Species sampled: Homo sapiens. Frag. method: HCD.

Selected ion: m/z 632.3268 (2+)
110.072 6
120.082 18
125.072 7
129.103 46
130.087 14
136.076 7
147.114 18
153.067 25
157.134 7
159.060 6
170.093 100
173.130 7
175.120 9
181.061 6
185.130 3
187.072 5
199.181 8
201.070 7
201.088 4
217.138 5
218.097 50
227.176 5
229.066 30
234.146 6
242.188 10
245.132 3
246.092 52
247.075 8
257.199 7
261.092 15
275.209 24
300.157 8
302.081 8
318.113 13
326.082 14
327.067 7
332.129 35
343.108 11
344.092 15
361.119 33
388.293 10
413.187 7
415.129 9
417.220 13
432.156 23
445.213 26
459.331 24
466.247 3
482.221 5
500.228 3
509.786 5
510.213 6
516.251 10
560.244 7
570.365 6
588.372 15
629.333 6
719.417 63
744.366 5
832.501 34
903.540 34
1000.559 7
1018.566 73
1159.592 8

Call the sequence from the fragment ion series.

The precursor m/z of 632.3268 at charge 2+ translates to a neutral mass of 1262.639 Da.

y series, read from the C-terminus, starting from water plus a proton (19.018):
y1 147.114: +128.096 = K
y2 275.209: +128.095 = K
y3 388.293: +113.084 = L/I
y4 459.331: +71.038 = A
y5 588.372: +129.041 = E
y6 719.417: +131.045 = M
y7 832.501: +113.084 = L/I
y8 903.540: +71.039 = A
y9 1018.566: +115.026 = D
What remains between the final y ion and the whole peptide (MH+)? 245.08 = tentatively M + N, order unknown

b-ion series, N-terminus onward, starting at 1.007 (a proton):
b2 246.092: +245.085 = tentatively M + N, order unknown
b3 361.119: +115.027 = D
b4 432.156: +71.037 = A

Result: [245.085 Da]DALMEALKK, incomplete where a mass is shown. L stands for leucine or isoleucine, which have the same mass.

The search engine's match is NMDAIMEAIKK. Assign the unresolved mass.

245.085 Da is NM, whose residues add up to 245.083.
Calculated mass 1262.636 Da; observed 1262.639 Da.

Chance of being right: 99%
Peak assignments: 147.114 -> y1 | 275.209 -> y2 | 388.293 -> y3 | 459.331 -> y4 | 588.372 -> y5 | 719.417 -> y6 | 832.501 -> y7 | 903.540 -> y8 | 1018.566 -> y9 | 509.786 -> y9²⁺ | 246.092 -> b2 | 361.119 -> b3 | 432.156 -> b4 | 129.103 -> y1-H2O | 130.087 -> y1-NH3 | 257.199 -> y2-H2O | 570.365 -> y5-H2O | 1000.559 -> y9-H2O | 229.066 -> b2-NH3 | 343.108 -> b3-H2O | 344.092 -> b3-NH3 | 415.129 -> b4-NH3 | 218.097 -> a2 | 157.134 -> int(AI-CO) | 185.130 -> int(AI) | 187.072 -> int(DA) | 201.088 -> int(EA) | 217.138 -> int(IM-CO) | 242.188 -> int(IK) | 245.132 -> int(IM) | 247.075 -> int(MD) | 261.092 -> int(ME) | 300.157 -> int(DAI) | 318.113 -> int(MDA) | 332.129 -> int(MEA) | 445.213 -> int(AIME)